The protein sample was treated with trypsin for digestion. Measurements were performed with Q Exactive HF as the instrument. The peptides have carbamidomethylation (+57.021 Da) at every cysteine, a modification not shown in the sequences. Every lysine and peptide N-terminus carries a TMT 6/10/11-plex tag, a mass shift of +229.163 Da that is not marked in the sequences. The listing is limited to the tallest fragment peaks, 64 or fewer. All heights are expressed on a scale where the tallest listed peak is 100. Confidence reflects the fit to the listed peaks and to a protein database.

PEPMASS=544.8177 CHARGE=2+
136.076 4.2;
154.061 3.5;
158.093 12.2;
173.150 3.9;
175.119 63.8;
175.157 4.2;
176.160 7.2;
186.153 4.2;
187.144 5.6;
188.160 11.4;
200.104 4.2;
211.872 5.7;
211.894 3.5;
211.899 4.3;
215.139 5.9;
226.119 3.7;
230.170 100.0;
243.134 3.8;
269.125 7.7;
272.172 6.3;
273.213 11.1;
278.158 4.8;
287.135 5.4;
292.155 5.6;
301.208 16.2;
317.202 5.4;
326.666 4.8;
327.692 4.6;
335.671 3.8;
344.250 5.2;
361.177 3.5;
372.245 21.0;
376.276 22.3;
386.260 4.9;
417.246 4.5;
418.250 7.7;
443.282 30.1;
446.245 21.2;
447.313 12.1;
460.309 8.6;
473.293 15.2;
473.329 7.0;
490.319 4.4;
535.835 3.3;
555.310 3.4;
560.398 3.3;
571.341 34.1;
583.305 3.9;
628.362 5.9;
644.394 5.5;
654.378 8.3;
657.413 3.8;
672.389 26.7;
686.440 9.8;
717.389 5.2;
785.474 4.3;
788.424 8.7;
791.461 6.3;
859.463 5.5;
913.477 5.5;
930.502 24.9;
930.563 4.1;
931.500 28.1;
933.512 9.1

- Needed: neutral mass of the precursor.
  1087.621 Da, i.e. (m/z − 1.00728) × 2.

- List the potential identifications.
  AAAQTLER (0.99)

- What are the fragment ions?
  175.119 (y1); 417.246 (y3); 717.389 (y6); 788.424 (y7); 301.208 (b1); 372.245 (b2); 443.282 (b3); 571.341 (b4); 672.389 (b5); 785.474 (b6); 158.093 (y1-NH3); 287.135 (y2-NH3); 654.378 (b5-H2O); 273.213 (a1); 344.250 (a2); 644.394 (a5); 230.170 (cleaved tag)

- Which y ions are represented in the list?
  y1, y3, y6 and y7.